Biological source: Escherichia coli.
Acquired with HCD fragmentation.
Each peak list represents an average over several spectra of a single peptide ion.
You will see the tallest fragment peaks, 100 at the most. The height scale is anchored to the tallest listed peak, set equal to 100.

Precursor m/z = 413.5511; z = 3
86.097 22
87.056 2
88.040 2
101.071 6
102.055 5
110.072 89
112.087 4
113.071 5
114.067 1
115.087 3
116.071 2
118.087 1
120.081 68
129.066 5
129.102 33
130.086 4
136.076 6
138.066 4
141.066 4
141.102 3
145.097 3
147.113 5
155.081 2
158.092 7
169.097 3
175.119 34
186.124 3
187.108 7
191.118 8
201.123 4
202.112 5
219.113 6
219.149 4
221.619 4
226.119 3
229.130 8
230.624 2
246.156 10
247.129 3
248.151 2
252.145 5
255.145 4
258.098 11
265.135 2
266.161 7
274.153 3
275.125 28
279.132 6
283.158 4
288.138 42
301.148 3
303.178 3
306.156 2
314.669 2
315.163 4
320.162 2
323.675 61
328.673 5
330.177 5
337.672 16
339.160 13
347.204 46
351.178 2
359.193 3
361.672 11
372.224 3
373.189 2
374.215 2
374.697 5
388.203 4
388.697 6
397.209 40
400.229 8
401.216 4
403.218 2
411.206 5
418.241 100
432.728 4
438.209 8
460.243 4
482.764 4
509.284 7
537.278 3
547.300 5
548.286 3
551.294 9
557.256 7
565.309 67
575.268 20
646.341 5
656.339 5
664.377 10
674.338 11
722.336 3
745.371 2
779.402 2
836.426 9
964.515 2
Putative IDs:
1. HHKGDVFATAR	high
Formula: C54H83N19O15; Matched intensity: 67%; Bonds covered: 10 of 10; Taxon: Escherichia coli
Peak identities: 88.040 (imm(D)), 110.072 (imm(H)), 112.087 (imm(R-NH3)), 120.081 (imm(F)), 138.066 (b(2) 2+), 158.092 (y(1)-NH3), 175.119 (y(1)), 186.124 (int KG), 191.118 (int FA-CO), 202.112 (b(3) 2+), 219.113 (int FA), 221.619 (b(4)-H2O 2+), 229.130 (y(2)-NH3), 230.624 (b(4) 2+), 246.156 (y(2)), 247.129 (a(2)), 266.161 (int HK), 274.153 (y(5)-H2O 2+), 275.125 (b(2)), 279.132 (b(5)-H2O 2+), 283.158 (y(5) 2+), 288.138 (b(5) 2+), 301.148 (int KGD), 320.162 (int FAT), 330.177 (y(3)-NH3), 337.672 (b(6) 2+), 347.204 (y(3)), 400.229 (y(4)-H2O), 401.216 (y(4)-NH3), 403.218 (b(3)), 411.206 (b(7) 2+), 418.241 (y(4)), 438.209 (b(8)-NH3 2+), 460.243 (b(4)), 482.764 (y(9) 2+), 547.300 (y(5)-H2O), 548.286 (y(5)-NH3), 551.294 (y(10) 2+), 557.256 (b(5)-H2O), 565.309 (y(5)), 575.268 (b(5)), 646.341 (a(6)), 664.377 (y(6)), 674.338 (b(6)), 779.402 (y(7)), 836.426 (y(8)), 964.515 (y(9))